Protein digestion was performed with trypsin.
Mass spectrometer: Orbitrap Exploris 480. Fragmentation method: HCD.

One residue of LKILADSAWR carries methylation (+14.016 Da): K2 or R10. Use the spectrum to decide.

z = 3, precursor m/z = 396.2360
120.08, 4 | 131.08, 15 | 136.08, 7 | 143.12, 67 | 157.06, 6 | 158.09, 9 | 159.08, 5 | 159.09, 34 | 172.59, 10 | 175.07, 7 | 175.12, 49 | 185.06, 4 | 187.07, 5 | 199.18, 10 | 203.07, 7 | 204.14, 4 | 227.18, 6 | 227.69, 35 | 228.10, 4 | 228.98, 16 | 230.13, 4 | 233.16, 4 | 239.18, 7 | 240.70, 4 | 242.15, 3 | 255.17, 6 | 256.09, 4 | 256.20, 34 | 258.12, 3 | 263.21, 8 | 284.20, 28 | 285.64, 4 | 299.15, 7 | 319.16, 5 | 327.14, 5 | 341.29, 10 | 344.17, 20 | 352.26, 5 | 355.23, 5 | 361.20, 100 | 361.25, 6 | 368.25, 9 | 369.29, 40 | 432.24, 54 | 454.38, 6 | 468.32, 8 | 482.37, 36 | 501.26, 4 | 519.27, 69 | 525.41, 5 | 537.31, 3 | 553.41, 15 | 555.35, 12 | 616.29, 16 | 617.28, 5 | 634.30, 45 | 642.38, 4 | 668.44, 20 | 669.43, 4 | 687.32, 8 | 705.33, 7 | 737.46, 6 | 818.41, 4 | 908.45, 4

ion(s): y2 at 361.20, y3 at 432.24 and y4 at 519.27 | fits: K2 | does not fit: R10. The site of modification is K2; the peptide is LK[Methyl]ILADSAWR.

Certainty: 90%
Ion assignments:
175.12,y1
361.20,y2
432.24,y3
519.27,y4
634.30,y5
705.33,y6
818.41,y7
537.31,y9++
256.20,b2
369.29,b3
482.37,b4
553.41,b5
668.44,b6
158.09,y1-NH3
344.17,y2-NH3
172.59,y2-NH3++
501.26,y4-H2O
616.29,y5-H2O
687.32,y6-H2O
239.18,b2-NH3
352.26,b3-NH3
737.46,b7-H2O
341.29,a3
454.38,a4
131.08,int. SA-CO
159.08,int. SA
175.07,int. DS-CO
185.06,int. DS-H2O
187.07,int. AD
199.18,int. IL-CO
203.07,int. DS
227.18,int. IL
230.13,int. AW-CO
258.12,int. AW
159.09,immonium W